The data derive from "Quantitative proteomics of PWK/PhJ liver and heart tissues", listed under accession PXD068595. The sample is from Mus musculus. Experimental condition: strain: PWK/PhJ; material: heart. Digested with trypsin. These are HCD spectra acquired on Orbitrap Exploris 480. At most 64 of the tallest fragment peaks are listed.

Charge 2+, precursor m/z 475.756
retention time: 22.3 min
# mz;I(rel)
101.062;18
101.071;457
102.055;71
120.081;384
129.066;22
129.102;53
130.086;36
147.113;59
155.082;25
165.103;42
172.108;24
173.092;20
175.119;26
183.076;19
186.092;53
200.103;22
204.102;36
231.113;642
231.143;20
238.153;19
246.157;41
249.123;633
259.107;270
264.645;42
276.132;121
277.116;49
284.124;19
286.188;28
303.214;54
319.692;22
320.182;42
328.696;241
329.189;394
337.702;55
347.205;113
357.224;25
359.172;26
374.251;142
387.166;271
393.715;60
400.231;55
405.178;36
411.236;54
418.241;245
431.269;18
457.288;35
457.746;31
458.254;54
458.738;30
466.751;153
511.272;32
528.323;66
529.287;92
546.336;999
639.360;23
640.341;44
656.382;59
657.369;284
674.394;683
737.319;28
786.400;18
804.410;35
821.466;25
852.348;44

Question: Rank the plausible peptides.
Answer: EFQATARK 99%

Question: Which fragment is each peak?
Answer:
ion	m/z
Imm-Q	101.071
a1	102.055
Imm-F	120.081
y1-H2O	129.102
y1-NH3	130.086
y1	147.113
int. AT-H2O	155.082
int. QA-CO	172.108
int. AT	173.092
int. QA	200.103
y4^2	238.153
a2	249.123
b2-H2O	259.107
int. FQ	276.132
b2	277.116
y2-NH3	286.188
y2	303.214
y6-H2O^2	328.696
y6-NH3^2	329.189
y6^2	337.702
y3-NH3	357.224
y3	374.251
b3-H2O	387.166
int. ATAR	400.231
b3	405.178
y7^2	411.236
y4-H2O	457.288
prec-H2O^2	466.751
y5-H2O	528.323
y5	546.336
y6-H2O	656.382
y6-NH3	657.369
y6	674.394
y7	821.466

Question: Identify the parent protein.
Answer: Medium-chain specific acyl-CoA dehydrogenase, mitochondrial (Acadm, P45952), residues 47 to 54.

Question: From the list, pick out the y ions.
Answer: y1, y2, y3, y4, y5, y6 and y7.

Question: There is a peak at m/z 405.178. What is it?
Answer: The signal at m/z 405.178 is annotated b3: the first 3 residues (EFQ), charge 1+.